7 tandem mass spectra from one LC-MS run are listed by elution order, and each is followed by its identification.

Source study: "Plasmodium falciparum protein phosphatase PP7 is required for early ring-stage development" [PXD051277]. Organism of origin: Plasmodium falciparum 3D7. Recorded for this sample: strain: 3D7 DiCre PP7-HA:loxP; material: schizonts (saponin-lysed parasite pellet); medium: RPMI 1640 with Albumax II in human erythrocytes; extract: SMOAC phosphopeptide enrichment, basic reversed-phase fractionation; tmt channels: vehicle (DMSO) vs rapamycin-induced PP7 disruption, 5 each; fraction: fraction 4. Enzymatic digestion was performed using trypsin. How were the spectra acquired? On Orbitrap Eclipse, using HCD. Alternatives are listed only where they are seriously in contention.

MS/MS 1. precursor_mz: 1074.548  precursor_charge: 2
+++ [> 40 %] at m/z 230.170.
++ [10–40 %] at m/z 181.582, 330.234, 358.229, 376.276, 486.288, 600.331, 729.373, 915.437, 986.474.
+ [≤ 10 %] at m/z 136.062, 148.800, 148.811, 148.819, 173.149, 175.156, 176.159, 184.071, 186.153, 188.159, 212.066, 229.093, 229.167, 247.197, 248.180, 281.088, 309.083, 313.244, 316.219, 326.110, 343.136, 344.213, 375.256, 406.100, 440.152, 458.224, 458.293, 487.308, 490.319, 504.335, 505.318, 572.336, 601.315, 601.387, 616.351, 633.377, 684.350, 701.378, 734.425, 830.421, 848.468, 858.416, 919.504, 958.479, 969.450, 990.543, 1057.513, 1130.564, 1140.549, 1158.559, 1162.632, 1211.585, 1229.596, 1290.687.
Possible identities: {"(tmt)-QQNEEGAATAANTQEK(tmt)": "99%"}
Elemental formula: C82[13C]8H148N24[15N]2O34 | Matched intensity: 72%
Peak identities: y1 = 376.28, y2 = 505.32, y3 = 633.38, y4 = 734.43, y5 = 848.47, y6 = 919.50, y7 = 990.54, y9 = 1162.63, y11 = 1290.69, b1 = 358.23, b2 = 486.29, b3 = 600.33, b4 = 729.37, b5 = 858.42, b6 = 915.44, b7 = 986.47, b8 = 1057.51, b9 = 1158.56, b10 = 1229.60, y2-H2O = 487.31, y3-NH3 = 616.35, b7-NH3 = 969.45, b9-H2O = 1140.55, b10-H2O = 1211.59, a1 = 330.23, a2 = 458.29, a3 = 572.34, a4 = 701.38, a5 = 830.42, a7 = 958.48, a9 = 1130.56, tag ion = 230.17

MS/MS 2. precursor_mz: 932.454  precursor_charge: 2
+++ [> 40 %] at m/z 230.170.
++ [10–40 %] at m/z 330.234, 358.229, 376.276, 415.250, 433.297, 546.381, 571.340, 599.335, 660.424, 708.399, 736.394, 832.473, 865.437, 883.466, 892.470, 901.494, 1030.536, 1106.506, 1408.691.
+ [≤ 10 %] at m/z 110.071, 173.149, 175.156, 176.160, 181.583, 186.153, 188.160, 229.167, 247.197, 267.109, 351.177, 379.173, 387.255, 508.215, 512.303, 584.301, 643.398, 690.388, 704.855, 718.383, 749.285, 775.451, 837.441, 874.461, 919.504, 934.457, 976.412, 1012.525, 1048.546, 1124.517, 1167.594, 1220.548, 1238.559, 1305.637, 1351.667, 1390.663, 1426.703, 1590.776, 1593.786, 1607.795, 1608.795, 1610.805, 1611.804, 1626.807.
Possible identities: {"(tmt)-QGPSHES(ph)GDNLGK(tmt)": "99%"}
Elemental formula: C69[13C]8H125N20[15N]2O29P | Matched intensity: 76%
Peak identities: y1 = 376.28, y2 = 433.30, y3 = 546.38, y4 = 660.42, y5 = 775.45, y6 = 832.47, b1 = 358.23, b2 = 415.25, b3 = 512.30, b4 = 599.34, b5 = 736.39, b6 = 865.44, y4-NH3 = 643.40, y7-H3PO4 = 901.49, y8-H3PO4 = 1030.54, y9-H3PO4 = 1167.59, y9-H3PO4^2 = 584.30, y12-H3PO4 = 1408.69, y12-H3PO4^2 = 704.86, b5-H2O = 718.38, b7-H3PO4 = 934.46, b9-H3PO4 = 1106.51, b10-H3PO4 = 1220.55, b12-H3PO4 = 1390.66, a1 = 330.23, a2 = 387.26, a4 = 571.34, a5 = 708.40, a6 = 837.44, prec-H3PO4^2 = 883.47, int HE = 267.11, int GPSH = 379.17, immonium H = 110.07, tag ion = 230.17

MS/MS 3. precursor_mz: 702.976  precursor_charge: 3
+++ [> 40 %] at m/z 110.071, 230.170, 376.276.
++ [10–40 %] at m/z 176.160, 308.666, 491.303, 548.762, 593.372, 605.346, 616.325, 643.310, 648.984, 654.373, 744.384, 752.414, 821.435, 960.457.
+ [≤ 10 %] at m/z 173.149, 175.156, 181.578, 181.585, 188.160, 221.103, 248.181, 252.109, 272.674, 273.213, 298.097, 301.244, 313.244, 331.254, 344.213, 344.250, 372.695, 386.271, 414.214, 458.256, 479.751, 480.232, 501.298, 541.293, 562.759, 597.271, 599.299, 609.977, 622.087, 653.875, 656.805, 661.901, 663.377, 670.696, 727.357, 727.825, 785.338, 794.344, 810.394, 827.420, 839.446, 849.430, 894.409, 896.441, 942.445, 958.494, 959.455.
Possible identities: {"(tmt)-RDDQM(ox)C(cam)HS(ph)FNDK(tmt)": "99%"}
Elemental formula: C77[13C]8H134N23[15N]2O31PS2 | Matched intensity: 54%
Peak identities: y1 = 376.28, y2 = 491.30, y3 = 605.35, y4 = 752.41, b1 = 386.27, b2 = 501.30, b3 = 616.33, b3^2 = 308.67, b4 = 744.38, b4^2 = 372.70, y5-H3PO4 = 821.44, y6-H3PO4 = 958.49, y6-H3PO4^2 = 479.75, b3-NH3 = 599.30, b4-NH3 = 727.36, b5-CH4SO = 827.42, immonium H = 110.07, tag ion = 230.17

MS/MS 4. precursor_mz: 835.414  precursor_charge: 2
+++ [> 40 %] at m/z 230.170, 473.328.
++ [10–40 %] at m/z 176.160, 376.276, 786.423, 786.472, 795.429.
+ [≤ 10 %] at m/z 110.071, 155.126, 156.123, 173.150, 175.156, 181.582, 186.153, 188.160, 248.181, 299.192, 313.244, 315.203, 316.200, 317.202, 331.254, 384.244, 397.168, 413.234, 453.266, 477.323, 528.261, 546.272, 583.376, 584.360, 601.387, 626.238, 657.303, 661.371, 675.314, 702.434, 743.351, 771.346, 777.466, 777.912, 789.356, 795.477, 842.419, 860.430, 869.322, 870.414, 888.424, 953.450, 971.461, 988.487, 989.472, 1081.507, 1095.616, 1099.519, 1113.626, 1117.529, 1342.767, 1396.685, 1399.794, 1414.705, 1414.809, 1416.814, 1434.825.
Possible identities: {"(tmt)-S(ph)NDENVTQPK(tmt)": "99%"}
Elemental formula: C61[13C]8H115N16[15N]2O27P | Matched intensity: 54%
Peak identities: y1 = 376.28, y2 = 473.33, y3 = 601.39, y4 = 702.43, b1 = 397.17, b3 = 626.24, b5 = 869.32, y3-H2O = 583.38, y3-NH3 = 584.36, b2-H3PO4 = 413.23, b3-H3PO4 = 528.26, b4-H3PO4 = 657.30, b5-H3PO4 = 771.35, b6-H3PO4 = 870.41, b7-H3PO4 = 971.46, b8-H3PO4 = 1099.52, prec-H3PO4^2 = 786.42, tag ion = 230.17

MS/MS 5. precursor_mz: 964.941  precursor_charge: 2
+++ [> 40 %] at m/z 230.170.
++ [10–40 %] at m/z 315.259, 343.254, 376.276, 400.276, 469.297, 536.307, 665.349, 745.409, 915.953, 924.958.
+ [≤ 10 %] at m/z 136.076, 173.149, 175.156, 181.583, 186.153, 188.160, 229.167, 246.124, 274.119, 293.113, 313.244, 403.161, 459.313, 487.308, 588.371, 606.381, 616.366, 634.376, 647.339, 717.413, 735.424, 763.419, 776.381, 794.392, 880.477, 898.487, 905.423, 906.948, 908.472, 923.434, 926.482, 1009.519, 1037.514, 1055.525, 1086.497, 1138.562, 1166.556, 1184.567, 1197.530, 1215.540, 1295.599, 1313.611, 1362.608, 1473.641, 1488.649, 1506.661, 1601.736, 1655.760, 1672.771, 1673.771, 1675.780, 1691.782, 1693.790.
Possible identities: {"(tmt)-LGS(ph)FEYEEEC(cam)K(tmt)": "99%"}
Elemental formula: C76[13C]8H128N15[15N]2O30PS | Matched intensity: 67%
Peak identities: y1 = 376.28, y2 = 536.31, y3 = 665.35, y4 = 794.39, y5 = 923.43, y6 = 1086.50, y7 = 1215.54, y8 = 1362.61, b1 = 343.25, b2 = 400.28, y3-H2O = 647.34, y4-H2O = 776.38, y5-H2O = 905.42, y7-H2O = 1197.53, y10-H3PO4 = 1488.65, b3-H3PO4 = 469.30, b4-H3PO4 = 616.37, b5-H3PO4 = 745.41, b6-H3PO4 = 908.47, b7-H3PO4 = 1037.51, b8-H3PO4 = 1166.56, b9-H3PO4 = 1295.60, a1 = 315.26, prec-H3PO4^2 = 915.95, int EY = 293.11, immonium Y = 136.08, tag ion = 230.17

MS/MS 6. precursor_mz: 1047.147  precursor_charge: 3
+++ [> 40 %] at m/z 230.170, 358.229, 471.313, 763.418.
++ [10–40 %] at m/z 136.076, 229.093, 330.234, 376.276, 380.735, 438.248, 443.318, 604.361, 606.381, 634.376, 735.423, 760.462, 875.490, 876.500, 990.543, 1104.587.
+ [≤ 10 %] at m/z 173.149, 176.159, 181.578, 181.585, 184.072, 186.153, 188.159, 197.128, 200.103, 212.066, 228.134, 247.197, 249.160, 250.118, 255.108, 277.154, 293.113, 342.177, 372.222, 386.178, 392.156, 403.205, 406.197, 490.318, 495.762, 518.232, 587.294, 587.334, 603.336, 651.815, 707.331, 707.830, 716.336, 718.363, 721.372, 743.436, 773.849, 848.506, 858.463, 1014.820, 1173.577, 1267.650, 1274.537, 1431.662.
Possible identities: {"(tmt)-QLYEINNYIDDEENS(ph)DDRNNK(tmt)": "99%"}
Elemental formula: C123[13C]8H202N33[15N]2O52P | Matched intensity: 87%
Peak identities: y1 = 376.28, y2 = 490.32, y3 = 604.36, y4 = 760.46, y4^2 = 380.74, y5 = 875.49, y5^2 = 438.25, y6^2 = 495.76, b1 = 358.23, b2 = 471.31, b3 = 634.38, b4 = 763.42, b5 = 876.50, b6 = 990.54, b7 = 1104.59, b8 = 1267.65, y3-NH3 = 587.33, y4-NH3 = 743.44, y4-NH3^2 = 372.22, y5-NH3 = 858.46, y8-H3PO4 = 1173.58, y8-H3PO4^2 = 587.29, y9-H3PO4^2 = 651.82, y10-H3PO4 = 1431.66, y10-H3PO4^2 = 716.34, y11-H3PO4^2 = 773.85, a1 = 330.23, a2 = 443.32, a3 = 606.38, a4 = 735.42, a5 = 848.51, int IN = 228.13, int NN = 229.09, int LY-CO = 249.16, int LY = 277.15, int YE = 293.11, int INN = 342.18, int DRN = 386.18, int NNY = 392.16, int LYE = 406.20, immonium Y = 136.08, tag ion = 230.17

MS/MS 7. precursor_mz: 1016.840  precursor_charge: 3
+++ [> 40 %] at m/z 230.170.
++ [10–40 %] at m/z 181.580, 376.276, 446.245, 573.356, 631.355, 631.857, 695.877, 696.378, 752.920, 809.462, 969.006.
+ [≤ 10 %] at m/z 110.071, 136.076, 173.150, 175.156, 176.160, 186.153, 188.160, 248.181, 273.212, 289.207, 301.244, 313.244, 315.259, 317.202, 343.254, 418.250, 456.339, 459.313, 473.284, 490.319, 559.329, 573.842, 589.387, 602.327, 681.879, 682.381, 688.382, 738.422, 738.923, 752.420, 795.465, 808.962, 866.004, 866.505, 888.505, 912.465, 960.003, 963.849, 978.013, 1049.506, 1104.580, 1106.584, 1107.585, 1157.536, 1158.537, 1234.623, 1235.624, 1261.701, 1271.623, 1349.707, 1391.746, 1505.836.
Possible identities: {"(tmt)-SELTK(tmt)EDEILLGNS(ph)NDDNM(ox)K(tmt)": "90%"}
Elemental formula: C116[13C]12H214N28[15N]3O49PS | Matched intensity: 51%
Peak identities: y1 = 376.28, b1 = 317.20, b2 = 446.25, b3 = 559.33, b6^2 = 573.84, b7 = 1261.70, b7^2 = 631.36, b8^2 = 695.88, b9^2 = 752.42, b10^2 = 808.96, y2-CH4SO = 459.31, y3-CH4SO = 573.36, y4-CH4SO = 688.38, a1 = 289.21, a2 = 418.25, tag ion = 230.17, b7^2 M+1 = 631.86, b10^2 M+1 = 809.46